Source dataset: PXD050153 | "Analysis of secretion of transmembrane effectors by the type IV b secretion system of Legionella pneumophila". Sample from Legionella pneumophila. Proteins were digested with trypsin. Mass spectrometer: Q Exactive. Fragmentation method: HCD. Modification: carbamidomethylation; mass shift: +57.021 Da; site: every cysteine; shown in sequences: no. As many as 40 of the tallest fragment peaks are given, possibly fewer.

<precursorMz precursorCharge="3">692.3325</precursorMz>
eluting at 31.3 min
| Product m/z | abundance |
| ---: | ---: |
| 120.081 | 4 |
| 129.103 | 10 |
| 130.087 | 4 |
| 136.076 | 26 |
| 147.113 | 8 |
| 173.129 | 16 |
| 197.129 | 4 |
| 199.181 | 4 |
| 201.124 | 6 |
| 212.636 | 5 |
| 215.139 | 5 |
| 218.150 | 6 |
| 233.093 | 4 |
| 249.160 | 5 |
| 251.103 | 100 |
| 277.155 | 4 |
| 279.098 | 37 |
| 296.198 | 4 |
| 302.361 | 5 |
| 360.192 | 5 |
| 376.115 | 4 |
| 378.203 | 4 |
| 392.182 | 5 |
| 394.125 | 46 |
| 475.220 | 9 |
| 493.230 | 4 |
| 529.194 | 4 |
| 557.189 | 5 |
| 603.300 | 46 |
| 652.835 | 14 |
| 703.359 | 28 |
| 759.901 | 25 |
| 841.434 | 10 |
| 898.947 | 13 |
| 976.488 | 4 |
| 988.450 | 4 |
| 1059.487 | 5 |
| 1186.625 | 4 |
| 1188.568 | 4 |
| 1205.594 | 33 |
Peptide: DYDYLTVPSDRFEQQAK (0.95)
Mods: none
Theoretical neutral mass: 2073.9643 Da
Mass error: +5.5 ppm
Matched intensity: 80%
Cleavages seen: 8 of 16
Residues the ladder does not order: D1-Y2, P8-Q15
Marked peaks:
y1 147.11
y2 218.15
y10 1205.59
y11++ 652.84
y12++ 703.36
y13++ 759.90
y14++ 841.43
y15++ 898.95
b2 279.10
b3 394.13
b4 557.19
y1-H2O 129.10
y1-NH3 130.09
y2-NH3 201.12
y10-NH3 1188.57
b3-H2O 376.12
a2 251.10
a4 529.19
internal-VP 197.13
internal-LT 215.14
internal-YL-CO 249.16
internal-YL 277.16
internal-YLT-H2O 360.19
internal-YLT 378.20
internal-DYL 392.18
internal-DYLT 493.23
imm(F) 120.08
imm(Y) 136.08